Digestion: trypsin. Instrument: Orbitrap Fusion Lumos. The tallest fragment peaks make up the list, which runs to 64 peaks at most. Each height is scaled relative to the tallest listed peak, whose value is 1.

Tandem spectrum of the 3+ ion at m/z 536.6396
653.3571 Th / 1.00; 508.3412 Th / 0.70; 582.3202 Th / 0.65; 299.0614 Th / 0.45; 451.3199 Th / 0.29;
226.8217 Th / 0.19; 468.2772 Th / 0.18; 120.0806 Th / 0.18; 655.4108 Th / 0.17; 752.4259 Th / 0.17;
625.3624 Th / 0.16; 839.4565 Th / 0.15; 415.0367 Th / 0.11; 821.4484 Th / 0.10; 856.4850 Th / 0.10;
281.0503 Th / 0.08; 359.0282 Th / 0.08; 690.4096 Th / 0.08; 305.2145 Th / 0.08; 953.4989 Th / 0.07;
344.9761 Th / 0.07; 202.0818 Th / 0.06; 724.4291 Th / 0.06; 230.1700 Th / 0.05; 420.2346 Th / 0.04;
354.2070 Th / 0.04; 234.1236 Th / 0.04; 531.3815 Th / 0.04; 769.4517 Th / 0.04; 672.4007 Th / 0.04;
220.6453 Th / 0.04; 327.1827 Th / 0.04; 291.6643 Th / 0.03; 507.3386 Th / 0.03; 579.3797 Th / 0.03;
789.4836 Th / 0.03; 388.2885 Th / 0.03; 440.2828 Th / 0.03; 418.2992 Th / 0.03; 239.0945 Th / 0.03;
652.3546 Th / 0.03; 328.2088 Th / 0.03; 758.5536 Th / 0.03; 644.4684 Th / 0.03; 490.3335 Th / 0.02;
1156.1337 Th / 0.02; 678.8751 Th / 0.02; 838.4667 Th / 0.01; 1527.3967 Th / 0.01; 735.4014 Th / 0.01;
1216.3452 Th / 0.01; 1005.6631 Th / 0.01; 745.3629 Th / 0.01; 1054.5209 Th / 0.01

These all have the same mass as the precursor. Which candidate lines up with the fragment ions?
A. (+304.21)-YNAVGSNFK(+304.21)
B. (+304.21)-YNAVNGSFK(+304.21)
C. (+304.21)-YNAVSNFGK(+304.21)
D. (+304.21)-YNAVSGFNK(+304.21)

Option C.

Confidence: 0.99
Peak identities:
m/z 120.0806: Imm-F
m/z 202.0818: int(SN)
m/z 305.2145: tag ion
m/z 328.2088: y3²⁺
m/z 420.2346: y5-NH3²⁺
m/z 440.2828: a1
m/z 451.3199: y1
m/z 468.2772: b1
m/z 490.3335: y2-H2O
m/z 508.3412: y2
m/z 582.3202: b2
m/z 625.3624: a3
m/z 653.3571: b3
m/z 655.4108: y3
m/z 724.4291: a4
m/z 735.4014: b4-NH3
m/z 752.4259: b4
m/z 769.4517: y4
m/z 821.4484: b5-H2O
m/z 838.4667: y5-H2O
m/z 839.4565: b5
m/z 856.4850: y5
m/z 953.4989: b6